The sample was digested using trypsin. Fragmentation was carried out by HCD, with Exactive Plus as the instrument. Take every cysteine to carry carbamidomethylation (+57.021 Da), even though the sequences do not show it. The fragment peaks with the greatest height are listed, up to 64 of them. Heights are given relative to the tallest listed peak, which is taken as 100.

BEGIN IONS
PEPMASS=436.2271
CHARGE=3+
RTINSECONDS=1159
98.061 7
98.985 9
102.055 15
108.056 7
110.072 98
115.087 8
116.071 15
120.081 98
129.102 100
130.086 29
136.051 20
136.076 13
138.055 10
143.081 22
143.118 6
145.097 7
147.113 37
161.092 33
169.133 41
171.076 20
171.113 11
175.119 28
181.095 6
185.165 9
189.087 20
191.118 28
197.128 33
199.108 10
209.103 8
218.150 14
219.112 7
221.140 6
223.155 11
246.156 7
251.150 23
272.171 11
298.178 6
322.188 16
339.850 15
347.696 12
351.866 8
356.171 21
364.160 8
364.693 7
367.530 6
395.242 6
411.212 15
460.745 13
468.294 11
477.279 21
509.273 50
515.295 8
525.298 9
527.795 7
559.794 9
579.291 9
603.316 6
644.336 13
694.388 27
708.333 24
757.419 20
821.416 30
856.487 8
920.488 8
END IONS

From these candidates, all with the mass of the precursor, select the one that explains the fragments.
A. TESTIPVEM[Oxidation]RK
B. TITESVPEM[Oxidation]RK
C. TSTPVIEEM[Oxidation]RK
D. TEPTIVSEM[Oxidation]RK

C fits best.

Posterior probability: 99%
Peak annotations: 102.055 (imm(E)), 129.102 (y1-H2O), 130.086 (y1-NH3), 147.113 (y1), 161.092 (a2), 171.076 (b2-H2O), 189.087 (b2), 298.178 (int. TPV), 339.850 (y8^3), 411.212 (y6^2), 460.745 (y7^2), 509.273 (y8^2), 515.295 (y4-CH4SO), 527.795 (y9-CH4SO^2), 559.794 (y9^2), 579.291 (y4), 603.316 (y10^2), 644.336 (y5-CH4SO), 708.333 (y5), 757.419 (y6-CH4SO), 821.416 (y6), 856.487 (y7-CH4SO), 920.488 (y7)